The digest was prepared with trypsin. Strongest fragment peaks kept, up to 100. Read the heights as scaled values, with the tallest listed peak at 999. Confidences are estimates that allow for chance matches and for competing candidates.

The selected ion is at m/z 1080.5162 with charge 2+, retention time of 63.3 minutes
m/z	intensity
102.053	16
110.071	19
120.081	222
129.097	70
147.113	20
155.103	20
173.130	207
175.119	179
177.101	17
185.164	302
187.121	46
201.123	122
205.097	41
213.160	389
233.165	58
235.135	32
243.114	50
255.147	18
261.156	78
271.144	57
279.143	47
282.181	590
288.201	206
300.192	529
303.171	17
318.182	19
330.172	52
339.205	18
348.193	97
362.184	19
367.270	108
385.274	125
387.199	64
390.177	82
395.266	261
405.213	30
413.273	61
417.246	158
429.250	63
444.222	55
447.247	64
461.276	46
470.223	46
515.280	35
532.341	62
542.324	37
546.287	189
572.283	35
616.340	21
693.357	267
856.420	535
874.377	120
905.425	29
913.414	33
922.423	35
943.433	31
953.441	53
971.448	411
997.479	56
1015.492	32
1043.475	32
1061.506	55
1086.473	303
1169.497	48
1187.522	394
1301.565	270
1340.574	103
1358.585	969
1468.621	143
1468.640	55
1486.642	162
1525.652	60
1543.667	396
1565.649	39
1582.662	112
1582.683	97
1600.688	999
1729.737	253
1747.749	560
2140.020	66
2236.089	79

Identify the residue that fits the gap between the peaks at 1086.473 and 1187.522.
The gap amounts to 101.049; the matching residue is threonine (T) at residue mass 101.048.

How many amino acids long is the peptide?
Length: 19 residues.

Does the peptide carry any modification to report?
No.

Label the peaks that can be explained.
y1 +R at 175.119, y2 +L at 288.201, y3 +E at 417.246, y4 +E at 546.287, y5 +F at 693.357, y6 +Y at 856.420, y7 +D at 971.448, y8 +D at 1086.473, y9 +T at 1187.522, y10 +N at 1301.565, y11 +G at 1358.585, y12 +Q at 1486.642, y13 +G at 1543.667, y14 +G at 1600.688, y15 +F at 1747.749, y15++ at 874.377, b2 +LV at 213.160, b3 +S at 300.192, b4 +I at 413.273, y7-H2O at 953.441, y11-H2O at 1340.574, y12-H2O at 1468.640, y13-H2O at 1525.652, y14-H2O at 1582.683, y15-H2O at 1729.737, b3-H2O at 282.181, b4-H2O at 395.266, a2 at 185.164, SI-CO internal at 173.130, FG-CO internal at 177.101, SI internal at 201.123, FG internal at 205.097, IFG internal at 318.182, SIF internal at 348.193, FGGQ internal at 390.177, SIFG internal at 405.213, F immonium at 120.081

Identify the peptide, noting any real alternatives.
LVSIFGGQGNTDDYFEELR
Match probability: 99%
Next best: none found

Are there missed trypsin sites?
None were missed.